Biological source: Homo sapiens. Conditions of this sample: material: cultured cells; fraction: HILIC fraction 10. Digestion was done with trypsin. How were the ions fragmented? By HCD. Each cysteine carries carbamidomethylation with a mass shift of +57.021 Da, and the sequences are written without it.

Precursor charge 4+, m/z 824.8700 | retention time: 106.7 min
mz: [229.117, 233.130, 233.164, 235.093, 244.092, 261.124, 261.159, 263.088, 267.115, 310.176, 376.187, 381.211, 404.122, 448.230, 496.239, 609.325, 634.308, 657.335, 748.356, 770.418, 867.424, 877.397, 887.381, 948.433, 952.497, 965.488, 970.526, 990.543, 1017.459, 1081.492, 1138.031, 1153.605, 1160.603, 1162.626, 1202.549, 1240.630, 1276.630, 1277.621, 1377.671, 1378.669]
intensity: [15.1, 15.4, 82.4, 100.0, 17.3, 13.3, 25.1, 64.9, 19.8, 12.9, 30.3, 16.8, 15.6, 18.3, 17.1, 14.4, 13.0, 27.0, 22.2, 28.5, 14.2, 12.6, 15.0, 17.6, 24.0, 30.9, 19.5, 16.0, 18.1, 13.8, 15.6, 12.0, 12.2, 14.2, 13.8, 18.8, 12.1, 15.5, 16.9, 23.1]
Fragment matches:
  448.230 y4+
  634.308 y5+ +W
  748.356 y6+ +N
  877.397 y7+ +E
  948.433 y8+ +A
  887.381 y14++
  1017.459 y16++ +LF
  1081.492 y17++ +Q
  1138.031 y18++ +L
  1202.549 y19++ +E
  263.088 b2+ +MM
  235.093 a2+
  404.122 int. DQC
Top candidate: MMLDQCLELQLFHRDCEQAENWMAAR with an M+1 precursor - 0.90
PTMs: only the fixed ones
Cleavages seen: 11 of 25
Source protein: Spectrin alpha chain, non-erythrocytic 1 (SPTAN1, Q13813)
Organism: Homo sapiens
Neutral mass: 3295.451 Da (M+1 peak)
Residues whose order the peaks leave open: L3-L7, L11-F12, H13-Q18, M23-R26